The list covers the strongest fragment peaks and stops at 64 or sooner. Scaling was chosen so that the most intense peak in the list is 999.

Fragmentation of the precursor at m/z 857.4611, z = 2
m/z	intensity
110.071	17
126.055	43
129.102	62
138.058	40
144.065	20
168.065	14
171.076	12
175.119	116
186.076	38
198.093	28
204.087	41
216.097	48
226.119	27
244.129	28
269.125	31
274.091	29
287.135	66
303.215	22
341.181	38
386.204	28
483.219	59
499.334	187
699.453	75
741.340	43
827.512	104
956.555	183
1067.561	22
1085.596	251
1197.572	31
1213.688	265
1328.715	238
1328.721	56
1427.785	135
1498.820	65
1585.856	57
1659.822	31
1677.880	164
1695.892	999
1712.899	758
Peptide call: QSAVDKEEQSLPVKR
Confidence in the match: almost certain, 99%
PTMs: none; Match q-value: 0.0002; Protein: Ovochymase-2-like isoform X1 (OVCH2, A0AAD8D3C3); Residues: 111-125; Neutral mass: 1712.908 Da; Residues whose order the peaks leave open: S10-L11, P12-V13
Annotation: 175.119 -> y(1), 303.215 -> y(2), 499.334 -> y(4), 699.453 -> y(6), 827.512 -> y(7), 956.555 -> y(8), 1085.596 -> y(9), 1213.688 -> y(10), 1328.715 -> y(11), 1427.785 -> y(12), 1498.820 -> y(13), 1585.856 -> y(14), 216.097 -> b(2), 287.135 -> b(3), 386.204 -> b(4), 269.125 -> b(3)-H2O, 483.219 -> b(5)-H2O, 741.340 -> b(7)-NH3, 1197.572 -> b(11)-H2O, 244.129 -> internal DK

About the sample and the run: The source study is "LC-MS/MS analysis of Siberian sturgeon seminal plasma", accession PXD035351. The biological source of the sample is Acipenser baerii. Recorded for this sample: material: seminal plasma; treatment: LH-RH injection. The enzyme used for digestion was trypsin. For these measurements the instrument was Orbitrap Exploris 480.